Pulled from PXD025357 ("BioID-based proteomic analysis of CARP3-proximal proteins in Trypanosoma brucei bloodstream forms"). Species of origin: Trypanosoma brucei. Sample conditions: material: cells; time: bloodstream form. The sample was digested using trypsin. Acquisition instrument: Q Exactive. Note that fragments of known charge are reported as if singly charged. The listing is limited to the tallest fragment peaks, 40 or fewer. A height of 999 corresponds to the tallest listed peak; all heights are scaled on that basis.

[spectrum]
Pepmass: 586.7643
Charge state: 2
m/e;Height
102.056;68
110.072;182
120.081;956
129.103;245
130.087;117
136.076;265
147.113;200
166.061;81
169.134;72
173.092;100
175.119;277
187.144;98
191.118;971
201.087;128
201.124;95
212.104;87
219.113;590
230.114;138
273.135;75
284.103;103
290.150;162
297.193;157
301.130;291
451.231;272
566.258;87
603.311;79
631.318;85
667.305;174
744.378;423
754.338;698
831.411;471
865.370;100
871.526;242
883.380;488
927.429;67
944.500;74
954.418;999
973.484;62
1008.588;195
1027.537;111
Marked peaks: y1 at 175.119; y3 at 451.231; y4 at 566.258; y5 at 667.305; y6 at 754.338; y7 at 883.380; y8 at 954.418; b2 at 219.113; b3 at 290.150; y7-H2O at 865.370; a2 at 191.118; int AE-CO at 173.092; int AE at 201.087; imm. E at 102.056; imm. F at 120.081
Suggested sequence: AFAESTDFER, secure, 99%
Modifications: none
Formula: C51H73N13O19
Calculated monoisotopic mass: 1171.5146 Da
Precursor mass error: -0.4 ppm
Explained intensity: 60%
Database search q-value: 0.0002
Protein match: Large ribosomal subunit protein eL14 (P55842)
Organism: Trypanosoma brucei
Order taken from the database: A1-F2, F8-E9